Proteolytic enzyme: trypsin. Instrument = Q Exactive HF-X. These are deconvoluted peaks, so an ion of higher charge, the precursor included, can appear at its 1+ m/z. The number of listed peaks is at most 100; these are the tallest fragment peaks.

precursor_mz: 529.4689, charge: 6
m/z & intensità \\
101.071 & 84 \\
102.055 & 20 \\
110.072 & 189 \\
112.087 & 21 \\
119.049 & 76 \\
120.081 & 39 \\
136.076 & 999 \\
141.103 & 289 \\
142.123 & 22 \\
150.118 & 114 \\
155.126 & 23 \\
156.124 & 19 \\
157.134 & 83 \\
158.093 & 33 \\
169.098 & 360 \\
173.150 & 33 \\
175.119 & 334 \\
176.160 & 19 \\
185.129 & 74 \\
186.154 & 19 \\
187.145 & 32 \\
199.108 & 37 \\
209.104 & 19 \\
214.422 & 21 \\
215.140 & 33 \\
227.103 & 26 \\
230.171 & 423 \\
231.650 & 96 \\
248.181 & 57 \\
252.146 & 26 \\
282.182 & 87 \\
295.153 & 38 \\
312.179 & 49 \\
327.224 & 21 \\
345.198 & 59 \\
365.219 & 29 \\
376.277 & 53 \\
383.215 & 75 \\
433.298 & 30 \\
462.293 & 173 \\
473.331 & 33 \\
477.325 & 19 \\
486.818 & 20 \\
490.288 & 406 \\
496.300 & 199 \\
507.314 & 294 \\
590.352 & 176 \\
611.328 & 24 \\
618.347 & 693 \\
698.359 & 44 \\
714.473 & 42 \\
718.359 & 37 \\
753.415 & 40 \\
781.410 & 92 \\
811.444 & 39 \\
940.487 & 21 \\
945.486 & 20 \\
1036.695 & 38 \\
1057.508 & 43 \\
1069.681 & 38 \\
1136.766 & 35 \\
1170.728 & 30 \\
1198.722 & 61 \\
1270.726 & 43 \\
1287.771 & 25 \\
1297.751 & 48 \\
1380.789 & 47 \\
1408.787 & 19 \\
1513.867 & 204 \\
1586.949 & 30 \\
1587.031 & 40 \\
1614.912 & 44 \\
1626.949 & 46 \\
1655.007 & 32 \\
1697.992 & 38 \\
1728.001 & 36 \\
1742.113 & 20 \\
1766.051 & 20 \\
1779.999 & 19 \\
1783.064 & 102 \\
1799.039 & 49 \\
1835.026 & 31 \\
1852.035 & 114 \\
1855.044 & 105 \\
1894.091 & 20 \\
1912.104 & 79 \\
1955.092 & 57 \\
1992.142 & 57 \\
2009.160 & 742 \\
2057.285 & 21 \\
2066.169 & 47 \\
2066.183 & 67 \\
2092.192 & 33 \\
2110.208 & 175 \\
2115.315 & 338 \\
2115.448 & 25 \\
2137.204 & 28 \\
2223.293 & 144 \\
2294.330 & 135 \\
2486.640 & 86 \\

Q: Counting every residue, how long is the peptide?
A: It contains 21 residues.

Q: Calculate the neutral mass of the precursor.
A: The m/z less the proton mass (1.00728), all multiplied by 6, is 3170.770 Da.

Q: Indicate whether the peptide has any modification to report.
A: Yes, the peptide bears a TMT 6/10/11-plex tag on the N-terminus, a TMT 6/10/11-plex tag on K12 and a TMT 6/10/11-plex tag on K13.

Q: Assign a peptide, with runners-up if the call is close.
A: (+229.16)-PYQYPALTPEQK(+229.16)K(+229.16)ELSDIAHR
How sure: confident, 99%

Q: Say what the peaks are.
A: 101.071 (imm Q), 102.055 (imm E), 110.072 (imm H), 112.087 (imm R-17), 136.076 (imm Y), 141.103 (int PA-28), 157.134 (int AL-28), 158.093 (y1-17), 169.098 (int PA), 175.119 (y1), 185.129 (int AL), 187.145 (int LT-28), 199.108 (int TP), 209.104 (int AH), 215.140 (int LT), 227.103 (int PE), 230.171 (whole tag), 282.182 (int PAL), 295.153 (y2-17), 312.179 (y2), 327.224 (b1), 383.215 (y3), 462.293 (a2), 490.288 (b2), 496.300 (y4), 590.352 (a3), 611.328 (y5), 618.347 (b3), 698.359 (y6), 753.415 (a4), 781.410 (b4), 811.444 (y7), 940.487 (y8), 1069.681 (int PEQK(+229.16)K(+229.16)), 1198.722 (int PEQK(+229.16)K(+229.16)E), 1297.751 (y9), 1655.007 (y10), 1766.051 (y11-17), 1783.064 (y11), 1894.091 (y12-18), 1912.104 (y12), 1992.142 (y13-17), 2009.160 (y13), 2092.192 (y14-18), 2110.208 (y14), 2223.293 (y15), 2294.330 (y16)

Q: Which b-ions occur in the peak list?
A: b1, b2, b3 and b4.

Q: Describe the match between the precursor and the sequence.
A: The theoretical m/z is 529.4689, which gives an error of 0.0 ppm.

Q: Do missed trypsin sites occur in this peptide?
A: 2, on the C-terminal side of K12 and K13.